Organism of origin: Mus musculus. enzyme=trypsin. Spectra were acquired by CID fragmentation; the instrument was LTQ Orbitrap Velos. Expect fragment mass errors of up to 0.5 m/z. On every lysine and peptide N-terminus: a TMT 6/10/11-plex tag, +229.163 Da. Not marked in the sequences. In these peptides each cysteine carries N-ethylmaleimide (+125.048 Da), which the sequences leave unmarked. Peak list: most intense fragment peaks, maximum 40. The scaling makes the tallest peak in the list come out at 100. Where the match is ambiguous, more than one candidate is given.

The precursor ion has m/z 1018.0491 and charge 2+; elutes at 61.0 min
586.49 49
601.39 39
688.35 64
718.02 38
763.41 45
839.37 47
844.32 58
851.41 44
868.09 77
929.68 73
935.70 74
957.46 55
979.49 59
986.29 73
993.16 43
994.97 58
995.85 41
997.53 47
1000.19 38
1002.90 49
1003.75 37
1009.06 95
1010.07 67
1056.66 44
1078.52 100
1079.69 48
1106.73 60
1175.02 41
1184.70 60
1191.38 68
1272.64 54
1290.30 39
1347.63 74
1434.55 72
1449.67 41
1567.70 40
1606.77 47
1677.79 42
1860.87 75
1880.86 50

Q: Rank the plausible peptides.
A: QAMQYQVLNEVVIDR - high, 99%

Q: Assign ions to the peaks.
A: b7 1078.52, parent-18^2 1009.06, b14 1860.87, y11 1347.63, b10 1434.55, b8 1191.38, b4 688.35, y10 1184.70, b6 979.49, y7 844.32, y8 957.46, b7 13C 1079.69, y13 1606.77, y14^2 839.37, b5 851.41, y9 1056.66, y14 1677.79, y5 601.39

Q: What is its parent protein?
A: NAD kinase (Nadk, P58058), residues 272 to 286.